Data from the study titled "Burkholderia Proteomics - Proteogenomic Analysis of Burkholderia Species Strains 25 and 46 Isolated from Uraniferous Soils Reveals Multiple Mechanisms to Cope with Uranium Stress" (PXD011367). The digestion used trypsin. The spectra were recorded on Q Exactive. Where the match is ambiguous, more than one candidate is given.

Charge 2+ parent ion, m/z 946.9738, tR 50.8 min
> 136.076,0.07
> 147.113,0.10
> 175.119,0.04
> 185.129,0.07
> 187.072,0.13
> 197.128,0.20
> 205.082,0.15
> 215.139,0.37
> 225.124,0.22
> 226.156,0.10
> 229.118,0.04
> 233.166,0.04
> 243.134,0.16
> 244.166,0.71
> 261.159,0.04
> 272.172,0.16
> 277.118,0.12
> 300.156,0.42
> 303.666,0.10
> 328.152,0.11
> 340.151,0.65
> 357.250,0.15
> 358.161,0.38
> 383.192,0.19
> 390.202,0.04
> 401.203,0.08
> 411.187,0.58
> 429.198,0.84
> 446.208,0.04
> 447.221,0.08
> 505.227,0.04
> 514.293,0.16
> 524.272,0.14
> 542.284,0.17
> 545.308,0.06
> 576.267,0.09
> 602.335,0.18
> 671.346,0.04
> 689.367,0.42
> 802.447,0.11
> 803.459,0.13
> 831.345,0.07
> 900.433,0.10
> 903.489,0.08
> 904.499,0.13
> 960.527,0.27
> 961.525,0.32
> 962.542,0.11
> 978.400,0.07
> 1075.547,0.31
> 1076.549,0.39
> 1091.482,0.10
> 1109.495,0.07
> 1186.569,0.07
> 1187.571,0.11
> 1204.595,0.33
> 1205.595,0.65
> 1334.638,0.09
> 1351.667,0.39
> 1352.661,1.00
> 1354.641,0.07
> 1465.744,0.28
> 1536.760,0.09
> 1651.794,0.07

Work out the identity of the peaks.
y1 at 147.11; y2 at 244.17; y3 at 357.25; y5 at 545.31; y6 at 602.34; y7 at 689.37; y8 at 802.45; y9 at 903.49; y10 at 960.53; y11 at 1075.55; y13 at 1351.67; b2 at 243.13; b3 at 358.16; b4 at 429.20; b5 at 542.28; b10 at 1091.48; y2-H2O at 226.16; y12-NH3 at 1187.57; y13-NH3 at 1334.64; b2-H2O at 225.12; b3-H2O at 340.15; b4-H2O at 411.19; b5-H2O at 524.27; b6-H2O at 671.35; b11-H2O at 1186.57; a2 at 215.14; a4 at 401.20; internal-AL at 185.13; internal-DA at 187.07; internal-ID at 229.12; internal-LF-CO at 233.17; internal-LF at 261.16; internal-FE at 277.12; internal-IDA at 300.16; internal-LFE at 390.20; internal-DALF at 447.22; internal-LFED at 505.23; y10 iso1 at 961.53; y11 iso1 at 1076.55

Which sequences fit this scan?
1. EIDALFEDGTISGGMLPK [very strong]

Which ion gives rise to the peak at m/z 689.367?
m/z 689.367 corresponds to y7, i.e. the last 7 residues (SGGMLPK), charge 1+.